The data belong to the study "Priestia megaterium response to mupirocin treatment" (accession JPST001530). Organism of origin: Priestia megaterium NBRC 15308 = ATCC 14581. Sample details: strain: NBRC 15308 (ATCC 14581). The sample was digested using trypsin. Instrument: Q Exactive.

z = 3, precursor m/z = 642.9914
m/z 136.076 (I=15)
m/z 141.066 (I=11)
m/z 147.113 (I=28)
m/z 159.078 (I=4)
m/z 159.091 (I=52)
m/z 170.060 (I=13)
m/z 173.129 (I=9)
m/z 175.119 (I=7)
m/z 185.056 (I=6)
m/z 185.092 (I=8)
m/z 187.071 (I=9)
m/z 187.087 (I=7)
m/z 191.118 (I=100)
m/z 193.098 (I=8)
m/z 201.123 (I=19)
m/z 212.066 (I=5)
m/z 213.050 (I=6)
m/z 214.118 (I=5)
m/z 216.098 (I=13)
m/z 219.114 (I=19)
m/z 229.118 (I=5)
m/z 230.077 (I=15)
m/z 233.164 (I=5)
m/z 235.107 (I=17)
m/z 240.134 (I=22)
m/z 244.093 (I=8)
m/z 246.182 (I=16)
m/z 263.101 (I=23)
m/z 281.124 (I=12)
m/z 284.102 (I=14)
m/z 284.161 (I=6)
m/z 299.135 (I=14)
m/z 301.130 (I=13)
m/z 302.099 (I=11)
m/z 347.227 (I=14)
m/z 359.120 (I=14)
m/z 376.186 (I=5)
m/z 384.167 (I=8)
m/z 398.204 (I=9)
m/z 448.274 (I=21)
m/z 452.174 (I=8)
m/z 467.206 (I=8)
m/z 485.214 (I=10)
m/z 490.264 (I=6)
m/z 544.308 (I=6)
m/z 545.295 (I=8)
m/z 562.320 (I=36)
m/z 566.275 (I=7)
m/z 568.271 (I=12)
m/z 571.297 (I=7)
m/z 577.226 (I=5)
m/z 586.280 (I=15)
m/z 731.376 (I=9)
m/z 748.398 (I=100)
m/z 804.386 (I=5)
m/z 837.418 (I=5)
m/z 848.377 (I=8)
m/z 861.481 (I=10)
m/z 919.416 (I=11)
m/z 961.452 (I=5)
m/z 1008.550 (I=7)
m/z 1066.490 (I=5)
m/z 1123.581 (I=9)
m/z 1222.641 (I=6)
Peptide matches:
1) AFDNEKVDFIWNTTVK (confidence 0.99)
Modified residues: none
Formula: C89H131N21O27
Theoretical neutral mass: 1925.9523 Da
Precursor mass error: +0.0 ppm
Explained intensity: 68%
Cleavages seen: 12 of 15
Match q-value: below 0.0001
Protein match: Thioredoxin reductase (trxB, A0A0B6AAU2)
Species: Priestia megaterium
Observed mass: 1925.952 Da
Identified fragments: 147.113 is y1, 246.182 is y2, 347.227 is y3, 448.274 is y4, 562.320 is y5, 748.398 is y6, 861.481 is y7, 1008.550 is y8, 1123.581 is y9, 1222.641 is y10, 219.114 is b2, 577.226 is b5, 804.386 is b7, 919.416 is b8, 1066.490 is b9, 544.308 is y5-18, 545.295 is y5-17, 731.376 is y6-17, 191.118 is a2, 173.129 is int TV-28, 201.123 is int TV, 216.098 is int NT, 230.077 is int DN, 235.107 is int FD-28, 244.093 is int NE, 263.101 is int FD, 301.130 is int WN, 359.120 is int DNE, 376.186 is int DFI, 490.264 is int KVDF, 159.091 is immonium W